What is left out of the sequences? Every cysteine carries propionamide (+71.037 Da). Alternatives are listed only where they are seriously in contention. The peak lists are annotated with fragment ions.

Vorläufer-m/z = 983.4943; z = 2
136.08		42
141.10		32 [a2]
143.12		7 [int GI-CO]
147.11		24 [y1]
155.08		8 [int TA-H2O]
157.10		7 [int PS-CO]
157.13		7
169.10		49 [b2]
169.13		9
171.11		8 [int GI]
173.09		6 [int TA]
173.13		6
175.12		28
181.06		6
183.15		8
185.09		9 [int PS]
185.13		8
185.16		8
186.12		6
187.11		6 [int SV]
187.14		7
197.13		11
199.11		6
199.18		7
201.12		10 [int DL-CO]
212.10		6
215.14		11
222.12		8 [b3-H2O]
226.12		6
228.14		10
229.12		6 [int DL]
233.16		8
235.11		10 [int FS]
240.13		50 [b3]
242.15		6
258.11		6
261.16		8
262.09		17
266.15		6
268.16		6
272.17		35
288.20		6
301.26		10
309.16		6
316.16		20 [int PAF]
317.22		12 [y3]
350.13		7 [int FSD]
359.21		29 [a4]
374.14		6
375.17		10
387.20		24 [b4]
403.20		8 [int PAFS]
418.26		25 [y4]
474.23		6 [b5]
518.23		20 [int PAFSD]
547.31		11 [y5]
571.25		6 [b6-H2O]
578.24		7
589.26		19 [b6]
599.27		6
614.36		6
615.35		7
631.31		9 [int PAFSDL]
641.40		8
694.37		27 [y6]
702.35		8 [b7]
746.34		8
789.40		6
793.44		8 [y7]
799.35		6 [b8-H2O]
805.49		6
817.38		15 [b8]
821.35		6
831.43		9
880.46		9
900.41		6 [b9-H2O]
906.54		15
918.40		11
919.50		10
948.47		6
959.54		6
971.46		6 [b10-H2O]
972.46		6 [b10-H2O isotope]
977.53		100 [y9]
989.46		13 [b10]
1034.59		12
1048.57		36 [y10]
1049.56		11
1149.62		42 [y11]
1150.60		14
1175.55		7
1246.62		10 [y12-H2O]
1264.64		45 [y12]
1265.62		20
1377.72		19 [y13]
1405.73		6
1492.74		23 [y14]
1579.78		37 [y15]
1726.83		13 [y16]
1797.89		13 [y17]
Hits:
  APAFSDLDTAPSVFETGIK (0.99)
Modified residues: none | Calculated mass: 1964.9731 Da | Precursor mass error: +0.5 ppm | Share of listed intensity explained: 63% | Bond coverage: 15 of 18 | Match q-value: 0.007 | Protein: ATP synthase subunit beta, chloroplastic (atpB, R9ZU48) | Residues: 119-137 | Measured neutral mass: 1964.974 Da | Termini: one end was not made by the enzyme | Stretches of unproven order: A1-P2, P11-S12, G17-I18

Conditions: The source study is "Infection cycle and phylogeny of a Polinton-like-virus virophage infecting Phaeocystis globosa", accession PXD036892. Sample conditions: method: Q Exactive HF. Digestion of the proteins employed trypsin. Precursors were fragmented using HCD.